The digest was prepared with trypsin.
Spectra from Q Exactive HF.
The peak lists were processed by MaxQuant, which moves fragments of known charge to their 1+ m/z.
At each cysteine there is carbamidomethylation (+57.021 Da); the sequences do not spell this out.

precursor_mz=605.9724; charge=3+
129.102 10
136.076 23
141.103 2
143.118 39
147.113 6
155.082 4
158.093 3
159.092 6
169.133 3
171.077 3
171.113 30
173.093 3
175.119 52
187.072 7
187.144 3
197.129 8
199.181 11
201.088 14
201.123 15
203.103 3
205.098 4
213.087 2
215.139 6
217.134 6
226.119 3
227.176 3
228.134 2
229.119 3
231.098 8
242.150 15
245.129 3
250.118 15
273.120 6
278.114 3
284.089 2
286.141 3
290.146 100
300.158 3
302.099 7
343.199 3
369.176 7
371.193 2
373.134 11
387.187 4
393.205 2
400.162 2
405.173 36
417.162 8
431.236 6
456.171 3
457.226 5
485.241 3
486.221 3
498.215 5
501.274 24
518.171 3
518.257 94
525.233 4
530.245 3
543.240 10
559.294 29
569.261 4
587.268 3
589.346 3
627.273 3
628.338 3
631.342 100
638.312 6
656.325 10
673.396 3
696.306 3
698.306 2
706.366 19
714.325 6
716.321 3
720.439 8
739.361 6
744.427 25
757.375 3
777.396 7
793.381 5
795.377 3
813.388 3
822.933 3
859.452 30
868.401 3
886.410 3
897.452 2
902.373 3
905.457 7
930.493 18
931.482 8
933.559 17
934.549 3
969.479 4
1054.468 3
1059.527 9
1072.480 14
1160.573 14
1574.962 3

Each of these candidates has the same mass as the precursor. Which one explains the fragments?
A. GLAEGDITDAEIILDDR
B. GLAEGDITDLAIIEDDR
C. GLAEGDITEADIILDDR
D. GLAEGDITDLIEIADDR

C
For the b and y ions, the match counts are 15 for A, 11 for B, 18 for C and 11 for D.

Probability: 99%
Peaks accounted for:
- a2, 143.118
- y1-NH3, 158.093
- b2, 171.113
- int(AE-CO), 173.093
- y1, 175.119
- int(EG), 187.072
- int(IT-CO), 187.144
- int(IT-H2O), 197.129
- int(II-CO), 199.181
- int(AE), 201.088
- int(DI-CO), 201.123
- int(TE-CO), 203.103
- int(TE-H2O), 213.087
- int(IT), 215.139
- int(II), 227.176
- int(DI), 229.119
- int(TE), 231.098
- b3, 242.150
- y2-NH3, 273.120
- int(EGD-H2O), 284.089
- int(GDI), 286.141
- y2, 290.146
- int(ADI), 300.158
- int(EGD), 302.099
- a4, 343.199
- b4, 371.193
- int(AEGD), 373.134
- int(GDIT), 387.187
- y3, 405.173
- int(TEAD), 417.162
- int(ILDD), 457.226
- y4, 518.257
- b6-H2O, 525.233
- b6, 543.240
- y5, 631.342
- b7-H2O, 638.312
- b7, 656.325
- b8-H2O, 739.361
- y6, 744.427
- b8, 757.375
- y7, 859.452
- b9-H2O, 868.401
- b9, 886.410
- y8, 930.493
- b11-H2O, 1054.468
- y9, 1059.527
- b11, 1072.480
- y10, 1160.573